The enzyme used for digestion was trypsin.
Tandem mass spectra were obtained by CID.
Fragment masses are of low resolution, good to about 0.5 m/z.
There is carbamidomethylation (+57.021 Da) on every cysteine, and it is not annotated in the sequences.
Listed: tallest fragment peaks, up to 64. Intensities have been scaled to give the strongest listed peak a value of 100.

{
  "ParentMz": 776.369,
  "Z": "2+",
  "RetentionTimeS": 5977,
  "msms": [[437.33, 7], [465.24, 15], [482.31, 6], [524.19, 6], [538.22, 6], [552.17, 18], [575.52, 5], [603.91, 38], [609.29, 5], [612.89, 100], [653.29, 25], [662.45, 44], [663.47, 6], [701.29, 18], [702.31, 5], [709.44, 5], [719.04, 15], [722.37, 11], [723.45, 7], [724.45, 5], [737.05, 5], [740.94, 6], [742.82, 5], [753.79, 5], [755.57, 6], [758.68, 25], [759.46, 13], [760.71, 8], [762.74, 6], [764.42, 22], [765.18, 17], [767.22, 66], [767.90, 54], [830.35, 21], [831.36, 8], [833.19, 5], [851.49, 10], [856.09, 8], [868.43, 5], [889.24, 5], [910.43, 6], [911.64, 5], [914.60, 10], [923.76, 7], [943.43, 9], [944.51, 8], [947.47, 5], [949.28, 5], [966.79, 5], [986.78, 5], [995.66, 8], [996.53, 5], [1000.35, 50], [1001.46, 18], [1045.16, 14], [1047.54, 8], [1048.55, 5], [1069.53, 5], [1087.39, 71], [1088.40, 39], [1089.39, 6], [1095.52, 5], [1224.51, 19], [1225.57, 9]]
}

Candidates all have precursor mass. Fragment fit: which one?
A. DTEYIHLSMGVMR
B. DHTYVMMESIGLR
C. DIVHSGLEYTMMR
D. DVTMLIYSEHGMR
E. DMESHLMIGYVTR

Result: C, DIVHSGLEYTMMR. Matched b and y ions stand at 4 for A, 2 for B, 16 for C, 2 for D and 4 for E.

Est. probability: 99%
Peak labels:
465.24 b(4)
524.19 a(5)
538.22 y(4)
552.17 b(5)
603.91 y(10)-H2O++
609.29 b(6)
612.89 y(10)++
653.29 y(11)-H2O++
662.45 y(11)++
701.29 y(5)
702.31 y(5) isotope
719.04 y(12)++
722.37 b(7)
723.45 b(7) isotope
767.22 precursor-H2O++
830.35 y(6)
831.36 y(6) isotope
851.49 b(8)
943.43 y(7)
1000.35 y(8)
1001.46 y(8) isotope
1069.53 y(9)-H2O
1087.39 y(9)
1088.40 y(9) isotope
1224.51 y(10)
1225.57 y(10) isotope